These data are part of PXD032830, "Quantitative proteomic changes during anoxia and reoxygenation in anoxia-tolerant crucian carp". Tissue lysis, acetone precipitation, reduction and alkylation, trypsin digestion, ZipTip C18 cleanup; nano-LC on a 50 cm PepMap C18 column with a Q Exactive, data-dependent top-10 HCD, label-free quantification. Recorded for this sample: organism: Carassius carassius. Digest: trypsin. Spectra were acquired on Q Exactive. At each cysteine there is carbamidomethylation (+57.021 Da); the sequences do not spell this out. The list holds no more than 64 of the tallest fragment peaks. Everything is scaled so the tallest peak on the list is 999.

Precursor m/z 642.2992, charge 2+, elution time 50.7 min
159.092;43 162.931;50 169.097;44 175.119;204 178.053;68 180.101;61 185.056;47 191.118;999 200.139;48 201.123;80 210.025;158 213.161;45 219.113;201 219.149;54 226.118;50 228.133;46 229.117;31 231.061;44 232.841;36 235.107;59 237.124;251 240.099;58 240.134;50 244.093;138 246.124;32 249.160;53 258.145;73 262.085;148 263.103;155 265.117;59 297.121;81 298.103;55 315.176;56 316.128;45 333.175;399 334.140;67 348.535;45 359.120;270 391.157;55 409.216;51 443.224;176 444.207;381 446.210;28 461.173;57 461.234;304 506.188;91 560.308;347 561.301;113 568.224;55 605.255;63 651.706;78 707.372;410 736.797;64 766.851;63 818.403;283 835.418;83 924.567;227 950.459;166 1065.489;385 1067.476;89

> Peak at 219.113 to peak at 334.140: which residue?
The separation is 115.027, consistent with aspartate (D) at residue mass 115.027.

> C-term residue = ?
Lysine, K.

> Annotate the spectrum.
333.175 y_3 +GEK
461.234 y_4 +Q
560.308 y_5 +V
707.372 y_6 +F
835.418 y_7 +Q
950.459 y_8 +D
1065.489 y_9 +D
219.113 b_2 +AF
334.140 b_3 +D
258.145 y_2-H2O
443.224 y_4-H2O
444.207 y_4-NH3
818.403 y_7-NH3
409.216 y_7-H2O++
316.128 b_3-H2O
191.118 a_2
200.139 internal-VQ-CO
228.133 internal-VQ
231.061 internal-DD
235.107 internal-FD-CO
244.093 internal-DQ
263.103 internal-FD
359.120 internal-DDQ
506.188 internal-FDDQ

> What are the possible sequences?
AFDDQFVQGEK, probability 0.99

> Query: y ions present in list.
y3, y4, y5, y6, y7, y8 and y9.

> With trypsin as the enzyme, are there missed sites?
Count: 0.